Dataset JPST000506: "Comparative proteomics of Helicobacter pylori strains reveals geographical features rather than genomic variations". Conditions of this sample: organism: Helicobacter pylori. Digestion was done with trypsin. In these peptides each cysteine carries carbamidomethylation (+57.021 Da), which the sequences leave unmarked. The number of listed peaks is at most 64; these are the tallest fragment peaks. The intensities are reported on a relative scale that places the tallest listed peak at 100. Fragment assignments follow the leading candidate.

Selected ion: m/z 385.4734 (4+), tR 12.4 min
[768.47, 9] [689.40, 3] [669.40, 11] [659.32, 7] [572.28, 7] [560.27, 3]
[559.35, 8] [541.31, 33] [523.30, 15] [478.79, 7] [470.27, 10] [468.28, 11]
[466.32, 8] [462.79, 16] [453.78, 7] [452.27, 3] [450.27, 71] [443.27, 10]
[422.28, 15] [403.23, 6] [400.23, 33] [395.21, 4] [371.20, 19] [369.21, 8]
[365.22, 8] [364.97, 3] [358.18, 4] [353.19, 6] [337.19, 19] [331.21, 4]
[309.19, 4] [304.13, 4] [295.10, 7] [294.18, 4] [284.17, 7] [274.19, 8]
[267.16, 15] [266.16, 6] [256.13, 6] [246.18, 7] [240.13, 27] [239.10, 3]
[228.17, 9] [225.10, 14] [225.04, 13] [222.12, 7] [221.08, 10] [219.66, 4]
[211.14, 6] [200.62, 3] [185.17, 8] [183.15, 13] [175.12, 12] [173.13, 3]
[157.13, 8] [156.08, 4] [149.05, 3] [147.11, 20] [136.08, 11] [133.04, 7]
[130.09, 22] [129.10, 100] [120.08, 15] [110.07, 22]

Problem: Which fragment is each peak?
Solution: 110.07 imm H, 129.10 y1-H2O, 130.09 y1-NH3, 147.11 y1, 183.15 internal-PL-CO, 211.14 internal-PL, 225.10 internal-SH, 228.17 internal-VK, 240.13 b2-H2O, 266.16 y2-H2O, 284.17 y2, 304.13 internal-M(ox)GV, 337.19 b3-H2O, 353.19 y3-H2O, 358.18 internal-PLM(ox), 371.20 y3, 395.21 internal-AVSH, 450.27 b4-H2O, 452.27 y4-H2O, 453.78 y9-H2O^2, 462.79 y9^2, 468.28 b4, 470.27 y4, 523.30 y5-H2O, 541.31 y5, 669.40 y6, 768.47 y7

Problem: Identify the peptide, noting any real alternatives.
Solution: EKPLM(ox)GVVKAVSHK
How sure: near certain

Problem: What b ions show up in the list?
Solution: b4.